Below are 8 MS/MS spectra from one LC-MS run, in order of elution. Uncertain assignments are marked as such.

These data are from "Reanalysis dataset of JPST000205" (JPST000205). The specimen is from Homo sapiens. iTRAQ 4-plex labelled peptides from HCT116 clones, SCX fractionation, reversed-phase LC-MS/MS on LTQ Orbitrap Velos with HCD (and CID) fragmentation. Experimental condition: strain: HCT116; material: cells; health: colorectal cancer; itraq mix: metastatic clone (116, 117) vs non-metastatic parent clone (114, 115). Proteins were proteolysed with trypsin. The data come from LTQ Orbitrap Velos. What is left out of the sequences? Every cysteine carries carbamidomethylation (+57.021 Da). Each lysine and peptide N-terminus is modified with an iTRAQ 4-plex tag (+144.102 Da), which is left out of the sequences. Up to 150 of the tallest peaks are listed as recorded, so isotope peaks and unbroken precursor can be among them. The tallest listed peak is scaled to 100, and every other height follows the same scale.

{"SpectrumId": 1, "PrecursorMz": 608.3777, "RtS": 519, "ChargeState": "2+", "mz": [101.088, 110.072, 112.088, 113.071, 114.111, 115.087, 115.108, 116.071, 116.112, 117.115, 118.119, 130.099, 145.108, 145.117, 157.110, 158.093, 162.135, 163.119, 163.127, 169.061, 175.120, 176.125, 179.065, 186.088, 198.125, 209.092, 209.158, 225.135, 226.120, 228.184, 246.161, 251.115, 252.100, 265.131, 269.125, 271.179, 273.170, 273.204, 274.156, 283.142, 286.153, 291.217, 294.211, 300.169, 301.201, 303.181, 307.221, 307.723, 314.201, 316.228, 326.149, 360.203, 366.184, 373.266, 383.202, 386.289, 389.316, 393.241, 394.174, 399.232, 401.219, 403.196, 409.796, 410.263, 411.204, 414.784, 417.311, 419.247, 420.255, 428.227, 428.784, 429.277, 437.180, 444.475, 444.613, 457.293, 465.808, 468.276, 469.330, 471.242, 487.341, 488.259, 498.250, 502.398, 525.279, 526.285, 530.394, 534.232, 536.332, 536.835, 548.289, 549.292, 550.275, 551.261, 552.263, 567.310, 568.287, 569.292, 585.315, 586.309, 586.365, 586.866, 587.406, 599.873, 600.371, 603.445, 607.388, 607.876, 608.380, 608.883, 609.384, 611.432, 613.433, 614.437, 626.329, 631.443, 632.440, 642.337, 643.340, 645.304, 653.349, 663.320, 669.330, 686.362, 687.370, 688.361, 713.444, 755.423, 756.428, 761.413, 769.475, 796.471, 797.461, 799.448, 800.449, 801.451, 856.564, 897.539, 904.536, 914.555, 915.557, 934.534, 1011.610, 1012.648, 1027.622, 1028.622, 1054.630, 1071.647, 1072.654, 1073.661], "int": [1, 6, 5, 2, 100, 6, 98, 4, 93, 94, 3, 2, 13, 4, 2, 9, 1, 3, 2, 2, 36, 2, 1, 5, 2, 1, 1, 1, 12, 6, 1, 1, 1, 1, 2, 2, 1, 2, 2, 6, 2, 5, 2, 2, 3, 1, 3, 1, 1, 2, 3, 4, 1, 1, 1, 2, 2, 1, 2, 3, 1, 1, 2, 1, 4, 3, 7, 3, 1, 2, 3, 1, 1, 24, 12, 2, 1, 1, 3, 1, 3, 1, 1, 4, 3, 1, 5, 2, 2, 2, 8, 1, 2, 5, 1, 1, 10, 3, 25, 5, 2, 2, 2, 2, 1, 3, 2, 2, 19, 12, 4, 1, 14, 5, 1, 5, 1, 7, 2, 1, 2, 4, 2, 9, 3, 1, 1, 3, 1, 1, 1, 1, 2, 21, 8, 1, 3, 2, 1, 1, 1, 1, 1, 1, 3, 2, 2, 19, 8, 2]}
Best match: KLTPQGQR, 95%
Labelled peaks:
tag reporter: 114.111
tag reporter: 115.108
tag reporter: 117.115
tag reporter: 116.112
y1: 175.120
y5: 585.315
y7: 799.448
p++: 608.380
b3-H2O: 613.433
tag ion: 145.108
p++ isotope: 608.883
y5-NH3: 568.287
y6: 686.362
y1-NH3: 158.093
y7 isotope: 800.449
b1: 417.311
int. PQG: 283.142
y5 isotope: 586.309
b2: 530.394
imm R-NH3: 112.088
b3-H2O isotope: 614.437
b3: 631.443
int. PQGQ: 411.204
a2: 502.398
p++ 2nd isotope: 609.384
y3: 360.203
y5-NH3 isotope: 569.292
tag reporter isotope: 118.119
b5++: 428.784
a3: 603.445
y6 isotope: 687.370
b5: 856.564
b6++: 457.293
y2-NH3: 286.153
y1-H2O: 157.110
a1: 389.316
y1 isotope: 176.125
y6-NH3: 669.330
p-NH3++: 599.873
y4: 488.259
b3 isotope: 632.440
y2: 303.181
p-NH3++ isotope: 600.371
y7 2nd isotope: 801.451

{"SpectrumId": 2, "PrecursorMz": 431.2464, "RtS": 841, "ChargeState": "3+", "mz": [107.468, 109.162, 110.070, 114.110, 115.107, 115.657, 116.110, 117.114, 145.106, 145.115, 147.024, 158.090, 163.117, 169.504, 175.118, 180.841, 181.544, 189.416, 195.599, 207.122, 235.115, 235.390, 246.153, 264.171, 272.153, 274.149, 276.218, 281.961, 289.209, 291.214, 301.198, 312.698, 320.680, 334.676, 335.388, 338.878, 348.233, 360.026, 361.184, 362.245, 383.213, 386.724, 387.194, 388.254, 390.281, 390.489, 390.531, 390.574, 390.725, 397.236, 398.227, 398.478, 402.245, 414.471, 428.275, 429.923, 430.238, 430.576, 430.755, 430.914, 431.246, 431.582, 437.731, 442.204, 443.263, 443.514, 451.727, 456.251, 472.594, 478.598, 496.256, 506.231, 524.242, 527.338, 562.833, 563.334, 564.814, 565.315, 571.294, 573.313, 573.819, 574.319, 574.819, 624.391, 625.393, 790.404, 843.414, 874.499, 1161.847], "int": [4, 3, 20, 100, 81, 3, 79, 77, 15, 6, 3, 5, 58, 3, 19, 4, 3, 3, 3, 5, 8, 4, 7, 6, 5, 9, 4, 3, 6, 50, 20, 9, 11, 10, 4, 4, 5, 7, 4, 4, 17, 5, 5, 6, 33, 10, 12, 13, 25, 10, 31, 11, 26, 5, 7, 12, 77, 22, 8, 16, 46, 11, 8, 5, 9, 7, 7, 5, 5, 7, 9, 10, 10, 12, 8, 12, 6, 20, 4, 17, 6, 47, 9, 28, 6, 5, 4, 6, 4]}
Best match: unassigned

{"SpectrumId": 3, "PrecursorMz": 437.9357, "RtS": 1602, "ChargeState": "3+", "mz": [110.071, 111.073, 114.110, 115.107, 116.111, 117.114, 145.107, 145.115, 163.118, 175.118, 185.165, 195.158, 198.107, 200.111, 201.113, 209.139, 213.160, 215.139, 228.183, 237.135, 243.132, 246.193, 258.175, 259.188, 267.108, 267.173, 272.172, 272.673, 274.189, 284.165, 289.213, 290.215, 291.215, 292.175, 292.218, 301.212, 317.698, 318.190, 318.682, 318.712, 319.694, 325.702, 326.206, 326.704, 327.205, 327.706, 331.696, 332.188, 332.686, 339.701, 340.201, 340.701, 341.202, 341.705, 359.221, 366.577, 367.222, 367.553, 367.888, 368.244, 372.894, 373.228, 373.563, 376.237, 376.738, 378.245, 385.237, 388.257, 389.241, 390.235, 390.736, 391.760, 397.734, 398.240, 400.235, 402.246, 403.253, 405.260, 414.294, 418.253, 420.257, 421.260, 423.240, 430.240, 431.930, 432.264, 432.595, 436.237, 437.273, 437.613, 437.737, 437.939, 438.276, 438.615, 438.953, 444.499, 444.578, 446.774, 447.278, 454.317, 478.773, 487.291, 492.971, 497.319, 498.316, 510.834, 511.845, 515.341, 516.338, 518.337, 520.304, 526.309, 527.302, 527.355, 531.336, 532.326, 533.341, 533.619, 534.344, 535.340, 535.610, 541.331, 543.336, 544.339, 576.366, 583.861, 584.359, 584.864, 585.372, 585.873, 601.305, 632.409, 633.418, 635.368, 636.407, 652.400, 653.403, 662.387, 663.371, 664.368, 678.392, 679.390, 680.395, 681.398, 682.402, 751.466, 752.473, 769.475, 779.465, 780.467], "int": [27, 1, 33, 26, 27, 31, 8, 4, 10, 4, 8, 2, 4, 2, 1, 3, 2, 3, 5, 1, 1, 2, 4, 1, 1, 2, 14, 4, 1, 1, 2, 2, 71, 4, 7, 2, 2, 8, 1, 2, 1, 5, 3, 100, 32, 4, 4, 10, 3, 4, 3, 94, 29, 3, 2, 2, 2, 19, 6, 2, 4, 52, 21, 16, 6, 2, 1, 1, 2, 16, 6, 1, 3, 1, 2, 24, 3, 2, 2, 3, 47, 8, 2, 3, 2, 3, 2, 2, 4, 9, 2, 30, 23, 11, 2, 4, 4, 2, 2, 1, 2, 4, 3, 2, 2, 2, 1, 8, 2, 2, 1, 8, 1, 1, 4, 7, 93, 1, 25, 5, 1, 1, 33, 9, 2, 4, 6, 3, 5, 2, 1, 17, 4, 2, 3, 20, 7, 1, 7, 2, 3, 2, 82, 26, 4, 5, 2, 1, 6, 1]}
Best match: RLEHVLEK, 85%
Labelled peaks:
b4++: 340.701
y3: 533.341
b4: 680.395
y1: 291.215
y2: 420.257
tag reporter: 114.110
b3: 543.336
tag reporter: 117.114
p+++: 437.939
b4++ isotope: 341.202
imm H: 110.071
tag reporter: 116.111
b4 isotope: 681.398
tag reporter: 115.107
y3 isotope: 534.344
y2-H2O: 402.246
p+++ isotope: 438.276
a4: 652.400
y4: 632.409
b5++: 390.235
b3++: 272.172
p+++ 2nd isotope: 438.615
b4-NH3++: 332.188
b3 isotope: 544.339
b3-NH3: 526.309
y2 isotope: 421.260
tag ion: 145.107
a3: 515.341
int. VL-CO: 185.165
y1 isotope: 292.218
b4-NH3: 663.371
a4 isotope: 653.403
b5: 779.465
b5++ isotope: 390.736
a5: 751.466
y3 2nd isotope: 535.340
y4 isotope: 633.418
b4 2nd isotope: 682.402
b3++ isotope: 272.673
b4-H2O++: 331.696
b4++ 2nd isotope: 341.705
p-NH3+++: 432.264
y2-H2O isotope: 403.253
int. HV-CO: 209.139
int. LE-CO: 215.139
b4-NH3++ isotope: 332.686
int. VL: 213.160
b1: 301.212
b6++: 446.774
p+++ 3rd isotope: 438.953
b2: 414.294
p-H2O+++: 431.930
b6++ isotope: 447.278
b4-NH3 isotope: 664.368
y3++: 267.173
a3 isotope: 516.338
a5 isotope: 752.473
p-NH3+++ isotope: 432.595
y5++: 385.237
b5 isotope: 780.467
int. LE: 243.132
int. EH: 267.108
int. HV: 237.135
y1-NH3: 274.189
b4-H2O: 662.387
imm H isotope: 111.073

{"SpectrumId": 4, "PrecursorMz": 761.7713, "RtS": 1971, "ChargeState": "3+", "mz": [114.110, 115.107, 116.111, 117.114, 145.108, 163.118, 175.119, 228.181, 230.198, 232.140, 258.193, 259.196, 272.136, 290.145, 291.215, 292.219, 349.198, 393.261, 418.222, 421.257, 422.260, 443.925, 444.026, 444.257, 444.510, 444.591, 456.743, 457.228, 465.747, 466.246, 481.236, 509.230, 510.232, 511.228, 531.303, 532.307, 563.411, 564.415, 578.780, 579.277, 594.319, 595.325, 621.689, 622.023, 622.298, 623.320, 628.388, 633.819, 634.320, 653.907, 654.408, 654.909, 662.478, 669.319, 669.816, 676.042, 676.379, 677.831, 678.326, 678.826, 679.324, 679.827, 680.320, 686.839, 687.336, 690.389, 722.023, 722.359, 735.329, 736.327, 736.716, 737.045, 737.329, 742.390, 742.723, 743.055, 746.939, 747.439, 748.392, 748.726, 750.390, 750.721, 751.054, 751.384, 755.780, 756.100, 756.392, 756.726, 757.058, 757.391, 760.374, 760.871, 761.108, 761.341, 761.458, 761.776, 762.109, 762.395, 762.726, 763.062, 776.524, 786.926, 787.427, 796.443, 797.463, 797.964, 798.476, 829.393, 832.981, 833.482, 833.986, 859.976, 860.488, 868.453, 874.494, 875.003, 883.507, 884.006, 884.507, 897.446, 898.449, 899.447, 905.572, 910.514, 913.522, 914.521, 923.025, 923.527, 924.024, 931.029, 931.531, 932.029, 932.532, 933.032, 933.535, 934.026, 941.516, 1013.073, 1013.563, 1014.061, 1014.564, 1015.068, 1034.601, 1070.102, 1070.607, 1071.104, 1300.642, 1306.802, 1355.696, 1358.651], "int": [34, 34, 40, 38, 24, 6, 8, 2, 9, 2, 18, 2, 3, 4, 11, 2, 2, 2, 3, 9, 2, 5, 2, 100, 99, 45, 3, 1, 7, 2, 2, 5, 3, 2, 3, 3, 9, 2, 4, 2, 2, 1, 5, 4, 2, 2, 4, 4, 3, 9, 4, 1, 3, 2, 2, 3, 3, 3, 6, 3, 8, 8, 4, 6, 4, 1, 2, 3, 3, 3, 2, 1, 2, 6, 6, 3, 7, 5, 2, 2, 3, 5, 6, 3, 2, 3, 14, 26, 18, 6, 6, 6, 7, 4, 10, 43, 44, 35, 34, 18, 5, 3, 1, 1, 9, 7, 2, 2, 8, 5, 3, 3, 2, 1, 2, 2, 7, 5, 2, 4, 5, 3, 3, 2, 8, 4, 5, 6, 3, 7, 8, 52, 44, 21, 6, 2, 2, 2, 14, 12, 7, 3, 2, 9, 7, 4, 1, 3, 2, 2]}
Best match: IYPTATGEKEENVKK, 99%
Labelled peaks:
y13++: 932.029
p+++ isotope: 762.109
y13++ isotope: 932.532
p+++: 761.776
tag reporter: 116.111
tag reporter: 117.114
tag reporter: 115.107
tag reporter: 114.110
tag ion: 145.108
y13++ 2nd isotope: 933.032
b1: 258.193
y14++: 1013.563
y14++ isotope: 1014.061
y1: 291.215
a1: 230.198
b2: 421.257
y2: 563.411
y10++: 797.463
y7++: 653.907
y11++: 832.981
y9++: 746.939
y10++ isotope: 797.964
y12++: 883.507
y14++ 2nd isotope: 1014.564
y13-H2O++ isotope: 923.527
y13++ 3rd isotope: 933.535
y13-H2O++: 923.025
y9++ isotope: 747.439
y11++ isotope: 833.482
y4: 776.524
y13+++: 621.689
y12++ isotope: 884.006
y13+++ isotope: 622.023
y7++ isotope: 654.408
p-NH3+++: 756.100
y14+++ isotope: 676.379
y13-H2O++ 2nd isotope: 924.024
y14+++: 676.042
y11++ 2nd isotope: 833.986
y14++ 3rd isotope: 1015.068
y5: 905.572
y3: 662.478
y7: 1306.802
y12-H2O++ isotope: 875.003
y10++ 2nd isotope: 798.476
y12++ 2nd isotope: 884.507
b1 isotope: 259.196
y2 isotope: 564.415
y12-H2O++: 874.494
y1 isotope: 292.219
b2 isotope: 422.260
y6: 1034.601
a2: 393.261
y7++ 2nd isotope: 654.909
b5: 690.389

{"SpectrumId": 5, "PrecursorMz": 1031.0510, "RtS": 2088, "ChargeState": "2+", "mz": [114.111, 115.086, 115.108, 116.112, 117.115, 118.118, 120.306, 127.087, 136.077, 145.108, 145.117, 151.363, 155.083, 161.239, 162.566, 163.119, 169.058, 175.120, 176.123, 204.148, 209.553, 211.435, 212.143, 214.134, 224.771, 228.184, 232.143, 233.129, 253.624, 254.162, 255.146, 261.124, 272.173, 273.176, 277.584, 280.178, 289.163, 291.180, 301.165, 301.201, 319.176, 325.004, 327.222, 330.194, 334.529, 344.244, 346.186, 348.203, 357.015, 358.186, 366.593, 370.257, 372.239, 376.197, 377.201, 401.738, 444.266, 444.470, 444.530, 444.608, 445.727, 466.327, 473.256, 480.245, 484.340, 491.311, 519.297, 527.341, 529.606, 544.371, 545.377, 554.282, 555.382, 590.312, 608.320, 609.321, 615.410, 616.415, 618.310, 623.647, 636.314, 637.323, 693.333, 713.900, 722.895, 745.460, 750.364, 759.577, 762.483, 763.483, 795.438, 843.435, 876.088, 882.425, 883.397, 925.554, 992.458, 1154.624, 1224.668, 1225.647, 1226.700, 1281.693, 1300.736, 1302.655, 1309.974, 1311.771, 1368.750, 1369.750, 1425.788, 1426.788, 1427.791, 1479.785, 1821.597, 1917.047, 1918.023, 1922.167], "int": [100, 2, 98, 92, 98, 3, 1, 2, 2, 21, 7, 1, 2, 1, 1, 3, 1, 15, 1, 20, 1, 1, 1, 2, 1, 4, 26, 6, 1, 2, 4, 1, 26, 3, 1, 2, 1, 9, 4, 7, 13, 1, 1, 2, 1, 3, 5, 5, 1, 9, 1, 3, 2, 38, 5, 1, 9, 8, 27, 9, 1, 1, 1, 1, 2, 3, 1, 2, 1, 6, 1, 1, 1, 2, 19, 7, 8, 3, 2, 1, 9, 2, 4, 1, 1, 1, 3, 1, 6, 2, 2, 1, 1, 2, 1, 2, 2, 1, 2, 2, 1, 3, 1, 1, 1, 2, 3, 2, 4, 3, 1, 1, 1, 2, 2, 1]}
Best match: no confident match

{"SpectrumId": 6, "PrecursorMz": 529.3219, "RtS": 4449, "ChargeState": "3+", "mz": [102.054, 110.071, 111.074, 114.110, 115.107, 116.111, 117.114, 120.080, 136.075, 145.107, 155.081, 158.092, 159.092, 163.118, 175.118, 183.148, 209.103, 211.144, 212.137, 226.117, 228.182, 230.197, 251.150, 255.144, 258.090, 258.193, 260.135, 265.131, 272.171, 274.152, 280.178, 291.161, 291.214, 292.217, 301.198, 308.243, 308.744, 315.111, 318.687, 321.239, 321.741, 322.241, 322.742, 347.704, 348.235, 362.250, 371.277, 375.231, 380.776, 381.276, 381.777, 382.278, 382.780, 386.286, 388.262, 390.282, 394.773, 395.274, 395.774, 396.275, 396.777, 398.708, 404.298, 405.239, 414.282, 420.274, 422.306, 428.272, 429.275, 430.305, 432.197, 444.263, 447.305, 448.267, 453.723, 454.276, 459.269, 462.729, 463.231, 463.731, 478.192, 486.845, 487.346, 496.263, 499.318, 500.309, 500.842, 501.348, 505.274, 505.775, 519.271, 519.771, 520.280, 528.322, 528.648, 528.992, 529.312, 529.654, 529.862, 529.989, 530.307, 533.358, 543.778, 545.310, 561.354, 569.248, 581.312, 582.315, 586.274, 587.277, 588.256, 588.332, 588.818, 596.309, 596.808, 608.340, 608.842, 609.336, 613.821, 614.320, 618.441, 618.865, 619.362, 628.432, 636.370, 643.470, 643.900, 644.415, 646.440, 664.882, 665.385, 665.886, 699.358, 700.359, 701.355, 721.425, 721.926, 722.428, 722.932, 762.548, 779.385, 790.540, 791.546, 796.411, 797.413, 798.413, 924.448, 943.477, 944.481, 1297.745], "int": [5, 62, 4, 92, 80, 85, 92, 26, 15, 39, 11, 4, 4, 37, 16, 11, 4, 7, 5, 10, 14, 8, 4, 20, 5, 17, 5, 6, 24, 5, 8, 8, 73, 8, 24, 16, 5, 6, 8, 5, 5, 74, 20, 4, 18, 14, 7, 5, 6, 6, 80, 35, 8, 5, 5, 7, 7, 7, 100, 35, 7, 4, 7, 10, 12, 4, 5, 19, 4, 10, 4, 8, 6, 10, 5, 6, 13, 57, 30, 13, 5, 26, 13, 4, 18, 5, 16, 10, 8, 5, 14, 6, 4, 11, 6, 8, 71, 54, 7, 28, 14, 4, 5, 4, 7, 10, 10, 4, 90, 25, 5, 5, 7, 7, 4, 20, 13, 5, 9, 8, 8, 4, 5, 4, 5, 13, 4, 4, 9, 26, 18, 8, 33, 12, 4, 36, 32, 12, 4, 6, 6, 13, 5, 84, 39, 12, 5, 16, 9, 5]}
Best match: LLKFPLGPCPR, 99%
Labelled peaks:
b4++: 395.774
tag reporter: 117.114
tag reporter: 114.110
y5: 586.274
tag reporter: 116.111
y7: 796.411
tag reporter: 115.107
b3++: 322.241
p+++: 529.312
p+++ isotope: 529.654
y7 isotope: 797.413
tag ion: 145.107
b4++ isotope: 396.275
y6: 699.358
p+++ 2nd isotope: 529.989
y10++: 664.882
imm F: 120.080
y5 isotope: 587.277
y2: 272.171
b3++ isotope: 322.742
y2-NH3: 255.144
y9++: 608.340
y10++ isotope: 665.385
b1: 258.193
y1: 175.118
b6++: 500.842
y8: 943.477
b3: 643.470
y9++ isotope: 608.842
b4: 790.540
y7 2nd isotope: 798.413
y6 isotope: 700.359
int. PL-CO: 183.148
int. GP: 155.081
b6++ isotope: 501.348
y5-NH3: 569.248
y8 isotope: 944.481
a1: 230.197
y10++ 2nd isotope: 665.886
b4++ 2nd isotope: 396.777
b2: 371.277
int. PL: 211.144
int. GPC: 315.111
y4++: 265.131
a4: 762.548
y7-NH3: 779.385
int. PC: 258.090
b9-NH3: 1297.745
y9++ 2nd isotope: 609.336
int. LK: 386.286
b4 isotope: 791.546
int. LKF: 533.358
y6 2nd isotope: 701.355
y1-NH3: 158.092
y7++: 398.708
y3: 432.197
int. KF: 420.274

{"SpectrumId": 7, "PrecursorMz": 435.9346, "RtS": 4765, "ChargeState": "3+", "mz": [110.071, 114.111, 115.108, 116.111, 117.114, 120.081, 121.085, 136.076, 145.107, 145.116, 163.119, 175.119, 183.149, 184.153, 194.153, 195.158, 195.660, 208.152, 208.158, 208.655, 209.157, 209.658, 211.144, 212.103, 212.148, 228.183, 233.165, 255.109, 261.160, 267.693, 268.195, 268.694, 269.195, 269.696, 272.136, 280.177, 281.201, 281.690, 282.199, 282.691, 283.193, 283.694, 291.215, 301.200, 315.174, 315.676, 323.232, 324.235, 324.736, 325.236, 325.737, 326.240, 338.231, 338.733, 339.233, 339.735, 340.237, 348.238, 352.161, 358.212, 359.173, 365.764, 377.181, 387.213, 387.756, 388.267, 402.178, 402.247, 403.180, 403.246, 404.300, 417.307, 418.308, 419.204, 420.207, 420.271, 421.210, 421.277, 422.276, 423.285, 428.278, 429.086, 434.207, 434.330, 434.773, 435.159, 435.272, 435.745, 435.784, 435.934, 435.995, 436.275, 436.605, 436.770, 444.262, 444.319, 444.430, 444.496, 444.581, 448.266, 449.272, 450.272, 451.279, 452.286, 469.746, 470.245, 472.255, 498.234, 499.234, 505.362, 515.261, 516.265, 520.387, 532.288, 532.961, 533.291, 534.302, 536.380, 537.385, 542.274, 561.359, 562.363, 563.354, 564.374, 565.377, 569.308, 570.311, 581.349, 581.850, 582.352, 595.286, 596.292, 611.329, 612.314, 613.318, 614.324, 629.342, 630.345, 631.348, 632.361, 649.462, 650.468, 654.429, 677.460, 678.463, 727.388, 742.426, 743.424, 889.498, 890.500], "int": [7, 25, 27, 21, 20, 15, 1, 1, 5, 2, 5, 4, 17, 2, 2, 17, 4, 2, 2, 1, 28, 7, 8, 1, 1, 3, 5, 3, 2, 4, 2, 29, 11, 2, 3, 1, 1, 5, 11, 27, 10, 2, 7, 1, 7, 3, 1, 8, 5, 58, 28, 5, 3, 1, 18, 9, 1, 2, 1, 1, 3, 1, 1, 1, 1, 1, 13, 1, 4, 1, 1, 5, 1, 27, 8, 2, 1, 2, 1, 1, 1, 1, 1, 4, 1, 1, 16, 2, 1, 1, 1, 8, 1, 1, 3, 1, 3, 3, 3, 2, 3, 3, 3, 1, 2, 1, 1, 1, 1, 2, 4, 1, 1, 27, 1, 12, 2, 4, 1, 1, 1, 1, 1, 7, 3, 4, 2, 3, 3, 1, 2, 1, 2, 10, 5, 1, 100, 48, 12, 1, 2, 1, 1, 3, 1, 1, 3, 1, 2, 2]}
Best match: unidentified

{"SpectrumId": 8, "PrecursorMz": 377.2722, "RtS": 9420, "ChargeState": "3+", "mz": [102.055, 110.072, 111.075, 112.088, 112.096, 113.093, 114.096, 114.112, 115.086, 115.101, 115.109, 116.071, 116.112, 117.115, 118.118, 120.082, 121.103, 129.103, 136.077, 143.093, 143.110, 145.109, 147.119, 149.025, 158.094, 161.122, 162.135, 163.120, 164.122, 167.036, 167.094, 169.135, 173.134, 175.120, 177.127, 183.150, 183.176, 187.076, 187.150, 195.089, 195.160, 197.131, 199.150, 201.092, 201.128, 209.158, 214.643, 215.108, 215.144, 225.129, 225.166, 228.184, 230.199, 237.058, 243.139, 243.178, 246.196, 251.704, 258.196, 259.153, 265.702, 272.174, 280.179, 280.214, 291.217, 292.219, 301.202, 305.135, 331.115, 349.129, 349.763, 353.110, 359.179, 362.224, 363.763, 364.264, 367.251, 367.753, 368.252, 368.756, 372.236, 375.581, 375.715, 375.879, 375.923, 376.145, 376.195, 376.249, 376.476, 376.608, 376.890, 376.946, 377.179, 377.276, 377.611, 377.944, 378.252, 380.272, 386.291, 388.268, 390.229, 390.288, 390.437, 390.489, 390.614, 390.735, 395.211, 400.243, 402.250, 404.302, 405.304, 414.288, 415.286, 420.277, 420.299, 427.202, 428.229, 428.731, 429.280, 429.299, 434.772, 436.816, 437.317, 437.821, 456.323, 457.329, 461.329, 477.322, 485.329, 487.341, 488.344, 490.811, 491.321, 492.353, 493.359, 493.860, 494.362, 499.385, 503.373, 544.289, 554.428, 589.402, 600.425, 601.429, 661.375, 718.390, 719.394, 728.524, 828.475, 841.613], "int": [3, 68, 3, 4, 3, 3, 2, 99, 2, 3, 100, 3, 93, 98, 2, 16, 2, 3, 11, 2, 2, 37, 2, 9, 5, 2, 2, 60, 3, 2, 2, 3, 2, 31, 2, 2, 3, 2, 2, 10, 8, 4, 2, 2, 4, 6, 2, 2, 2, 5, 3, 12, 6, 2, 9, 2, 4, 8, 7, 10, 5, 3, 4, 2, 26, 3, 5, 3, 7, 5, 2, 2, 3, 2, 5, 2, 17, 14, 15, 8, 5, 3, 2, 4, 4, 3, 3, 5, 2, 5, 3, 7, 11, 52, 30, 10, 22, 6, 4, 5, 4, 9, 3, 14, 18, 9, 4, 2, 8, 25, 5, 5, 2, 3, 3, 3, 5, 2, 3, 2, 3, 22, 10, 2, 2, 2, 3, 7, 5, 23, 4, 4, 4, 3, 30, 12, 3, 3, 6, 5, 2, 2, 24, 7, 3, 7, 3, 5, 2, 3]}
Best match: no peptide assigned